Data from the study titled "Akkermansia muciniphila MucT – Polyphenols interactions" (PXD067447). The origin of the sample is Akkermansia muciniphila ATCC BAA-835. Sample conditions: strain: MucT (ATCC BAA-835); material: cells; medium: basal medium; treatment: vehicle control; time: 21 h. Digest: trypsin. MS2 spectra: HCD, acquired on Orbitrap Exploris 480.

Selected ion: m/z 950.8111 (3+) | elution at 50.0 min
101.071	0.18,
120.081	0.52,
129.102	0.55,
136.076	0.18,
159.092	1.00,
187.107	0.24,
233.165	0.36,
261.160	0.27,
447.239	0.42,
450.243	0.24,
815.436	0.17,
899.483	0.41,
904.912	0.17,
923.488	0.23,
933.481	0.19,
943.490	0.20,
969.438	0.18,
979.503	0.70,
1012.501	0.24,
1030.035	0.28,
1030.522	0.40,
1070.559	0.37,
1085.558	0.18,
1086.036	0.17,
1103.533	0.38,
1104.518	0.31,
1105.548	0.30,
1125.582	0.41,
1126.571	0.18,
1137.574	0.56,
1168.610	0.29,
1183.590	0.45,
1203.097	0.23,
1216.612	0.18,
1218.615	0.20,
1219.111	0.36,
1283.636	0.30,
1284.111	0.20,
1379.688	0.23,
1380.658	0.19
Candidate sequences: {"VSVEAGVTDLWWKYLGCQGEAVGINR": "90%"}
PTMs: none | Theoretical neutral mass: 2849.4170 Da | Precursor mass error: -2.0 ppm | Explained intensity: 26% | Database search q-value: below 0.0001 | Protein: Transketolase (Amuc_0530, B2UNZ8) | Location: 621-646 | Taxon: Akkermansia muciniphila | Measured neutral mass: 2849.411 Da | Residues whose order the peaks leave open: V1-S2, V3-E4, A5-K13, G16-C17, G19-R26
Peak labels:
- 101.071: imm. Q
- 136.076: imm. Y
- 159.092: imm. W
- 187.107: b2
- 815.436: y8
- 943.490: y9
- 1103.533: y11
- 1216.612: y12
- 1218.615: y22^2
- 1219.111: y22^2 M+1
- 1379.688: y13